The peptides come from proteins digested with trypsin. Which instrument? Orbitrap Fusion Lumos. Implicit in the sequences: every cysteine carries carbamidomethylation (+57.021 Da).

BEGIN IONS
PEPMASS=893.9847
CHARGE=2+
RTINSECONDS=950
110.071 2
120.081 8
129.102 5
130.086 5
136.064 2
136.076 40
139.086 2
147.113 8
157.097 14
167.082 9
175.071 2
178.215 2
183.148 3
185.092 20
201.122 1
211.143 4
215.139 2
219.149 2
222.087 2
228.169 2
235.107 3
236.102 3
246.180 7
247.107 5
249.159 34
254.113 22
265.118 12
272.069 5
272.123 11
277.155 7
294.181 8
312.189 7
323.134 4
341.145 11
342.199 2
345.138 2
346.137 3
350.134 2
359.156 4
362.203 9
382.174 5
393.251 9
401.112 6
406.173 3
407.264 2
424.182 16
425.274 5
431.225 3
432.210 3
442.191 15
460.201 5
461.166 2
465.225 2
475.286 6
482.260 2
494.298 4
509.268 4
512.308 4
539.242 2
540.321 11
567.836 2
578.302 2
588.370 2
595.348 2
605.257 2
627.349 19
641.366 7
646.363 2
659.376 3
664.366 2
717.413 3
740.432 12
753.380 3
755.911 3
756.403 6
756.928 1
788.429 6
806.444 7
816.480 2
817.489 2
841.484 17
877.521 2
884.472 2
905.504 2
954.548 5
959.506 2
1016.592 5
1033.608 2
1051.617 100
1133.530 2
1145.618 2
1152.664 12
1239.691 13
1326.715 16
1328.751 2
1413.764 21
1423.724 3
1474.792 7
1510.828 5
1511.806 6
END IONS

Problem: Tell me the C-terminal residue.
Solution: That is lysine (K).

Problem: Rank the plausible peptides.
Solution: YLPSSSTPLTLSFFVK [99%]

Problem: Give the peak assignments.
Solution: [(147.113, "y1"), (246.180, "y2"), (393.251, "y3"), (540.321, "y4"), (627.349, "y5"), (740.432, "y6"), (841.484, "y7"), (954.548, "y8"), (1051.617, "y9"), (1152.664, "y10"), (1239.691, "y11"), (1326.715, "y12"), (1413.764, "y13"), (1510.828, "y14"), (755.911, "y14++"), (277.155, "b2"), (129.102, "y1-H2O"), (130.086, "y1-NH3"), (228.169, "y2-H2O"), (1033.608, "y9-H2O"), (567.836, "y10-H2O++"), (249.159, "a2"), (157.097, "int PS-CO"), (167.082, "int PS-H2O"), (175.071, "int SS"), (183.148, "int LP-CO"), (185.092, "int PS"), (201.122, "int LS"), (211.143, "int LP"), (215.139, "int LT"), (235.107, "int SF"), (254.113, "int PSS-H2O"), (272.123, "int PSS"), (294.181, "int TPL-H2O"), (312.189, "int TPL"), (359.156, "int PSSS"), (382.174, "int SFF"), (425.274, "int PLTL"), (460.201, "int PSSST"), (512.308, "int PLTLS"), (659.376, "int PLTLSF"), (120.081, "immonium F"), (136.076, "immonium Y")]

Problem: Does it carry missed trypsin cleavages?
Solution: Missed sites: 0.

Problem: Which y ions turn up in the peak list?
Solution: y1, y2, y3, y4, y5, y6, y7, y8, y9, y10, y11, y12, y13 and y14.

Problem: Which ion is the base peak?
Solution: Identity of m/z 1051.617: y9 - the last 9 residues (PLTLSFFVK), charge 1+.